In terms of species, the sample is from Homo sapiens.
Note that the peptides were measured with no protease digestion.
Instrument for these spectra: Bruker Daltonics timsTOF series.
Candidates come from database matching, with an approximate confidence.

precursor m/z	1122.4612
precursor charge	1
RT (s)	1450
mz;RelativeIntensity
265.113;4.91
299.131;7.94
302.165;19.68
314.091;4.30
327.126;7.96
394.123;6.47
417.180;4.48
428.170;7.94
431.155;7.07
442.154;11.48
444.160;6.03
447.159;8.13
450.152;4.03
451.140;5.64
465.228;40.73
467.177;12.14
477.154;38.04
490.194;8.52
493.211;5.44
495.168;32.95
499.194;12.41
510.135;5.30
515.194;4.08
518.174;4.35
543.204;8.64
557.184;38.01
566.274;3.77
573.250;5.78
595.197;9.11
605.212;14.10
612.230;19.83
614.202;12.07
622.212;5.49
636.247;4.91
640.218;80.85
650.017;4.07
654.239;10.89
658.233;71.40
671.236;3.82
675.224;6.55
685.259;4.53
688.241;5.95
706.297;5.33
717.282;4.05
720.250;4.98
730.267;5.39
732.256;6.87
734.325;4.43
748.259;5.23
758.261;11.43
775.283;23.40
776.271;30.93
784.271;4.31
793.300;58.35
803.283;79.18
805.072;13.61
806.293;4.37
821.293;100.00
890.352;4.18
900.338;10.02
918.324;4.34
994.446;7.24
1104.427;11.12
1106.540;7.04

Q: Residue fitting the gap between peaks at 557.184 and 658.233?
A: The gap is 101.049, which matches threonine (T), residue mass 101.048.

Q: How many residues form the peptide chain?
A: 9 residues in total.

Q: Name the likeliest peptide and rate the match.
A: YYDDTYPSV
Probability: 0.99
Close rivals: -

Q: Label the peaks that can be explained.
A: y3+ 302.165, y4+ 465.228, y5+ 566.274, b2+ 327.126, b3+ 442.154, b4+ 557.184, b5+ 658.233, b6+ 821.293, b7+ 918.324, b5-H2O+ 640.218, b6-H2O+ 803.283, b7-H2O+ 900.338, a2+ 299.131, a6+ 793.300, a7+ 890.352, prec-H2O+ 1104.427, TY internal 265.113, YDD internal 394.123, YDDT internal 495.168

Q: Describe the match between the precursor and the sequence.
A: The expected m/z is 1122.4626, making the error -1.2 ppm.

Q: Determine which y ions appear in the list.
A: y3, y4 and y5.

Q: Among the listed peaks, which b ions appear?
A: b2, b3, b4, b5, b6 and b7.

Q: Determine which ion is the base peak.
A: It is b6+ at m/z 821.293: the first 6 residues (YYDDTY), charge 1+.